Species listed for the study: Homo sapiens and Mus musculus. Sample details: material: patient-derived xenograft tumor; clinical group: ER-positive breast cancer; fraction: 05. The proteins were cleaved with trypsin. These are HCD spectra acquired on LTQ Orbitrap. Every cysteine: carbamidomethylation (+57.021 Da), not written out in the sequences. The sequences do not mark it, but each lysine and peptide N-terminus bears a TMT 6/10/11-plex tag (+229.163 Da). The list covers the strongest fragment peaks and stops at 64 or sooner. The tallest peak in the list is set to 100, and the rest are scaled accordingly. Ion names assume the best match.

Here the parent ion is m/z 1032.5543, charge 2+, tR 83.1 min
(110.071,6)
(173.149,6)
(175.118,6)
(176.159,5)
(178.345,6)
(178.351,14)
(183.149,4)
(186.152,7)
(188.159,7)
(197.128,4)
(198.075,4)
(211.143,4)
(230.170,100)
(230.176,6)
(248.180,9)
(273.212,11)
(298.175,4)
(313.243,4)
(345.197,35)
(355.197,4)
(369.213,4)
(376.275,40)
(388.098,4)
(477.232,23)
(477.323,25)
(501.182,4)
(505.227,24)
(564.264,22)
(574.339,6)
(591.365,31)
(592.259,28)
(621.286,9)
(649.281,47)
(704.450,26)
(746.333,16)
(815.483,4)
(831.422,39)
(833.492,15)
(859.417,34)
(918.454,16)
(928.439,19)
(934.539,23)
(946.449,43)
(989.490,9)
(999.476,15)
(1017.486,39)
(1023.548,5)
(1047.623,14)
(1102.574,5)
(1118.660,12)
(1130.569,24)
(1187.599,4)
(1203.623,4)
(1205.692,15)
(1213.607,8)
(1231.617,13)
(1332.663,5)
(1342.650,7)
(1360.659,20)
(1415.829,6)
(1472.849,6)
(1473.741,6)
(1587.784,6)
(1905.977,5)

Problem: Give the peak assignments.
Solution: 183.149: internal PL-CO | 211.143: internal PL | 230.170: tag ion | 298.175: internal PLS | 345.197: b1 | 355.197: internal SGPL | 369.213: internal PLSA | 376.275: y1 | 477.232: a2 | 477.323: y2 | 505.227: b2 | 564.264: a3 | 574.339: y3-NH3 | 591.365: y3 | 592.259: b3 | 621.286: a4 | 649.281: b4 | 704.450: y4 | 746.333: b5 | 815.483: y5-H2O | 831.422: a6 | 833.492: y5 | 859.417: b6 | 918.454: a7 | 928.439: b7-H2O | 934.539: y6 | 946.449: b7 | 989.490: a8 | 999.476: b8-H2O | 1017.486: b8 | 1023.548: parent-H2O(2+) | 1047.623: y7 | 1102.574: a9 | 1118.660: y8 | 1130.569: b9 | 1203.623: a10 | 1205.692: y9 | 1213.607: b10-H2O | 1231.617: b10 | 1332.663: a11 | 1342.650: b11-H2O | 1360.659: b11 | 1415.829: y11 | 1472.849: y12 | 1473.741: b12 | 1587.784: b13

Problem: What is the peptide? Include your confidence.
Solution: DCSGPLSALTELNTK (confidence 0.99)

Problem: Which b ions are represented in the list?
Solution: b1, b2, b3, b4, b5, b6, b7, b8, b9, b10, b11, b12 and b13.

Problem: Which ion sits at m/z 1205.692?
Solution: Identity of m/z 1205.692: y9 - the last 9 residues (SALTELNTK), charge 1+.

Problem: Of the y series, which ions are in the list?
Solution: y1, y2, y3, y4, y5, y6, y7, y8, y9, y11 and y12.

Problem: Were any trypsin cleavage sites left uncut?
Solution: None present.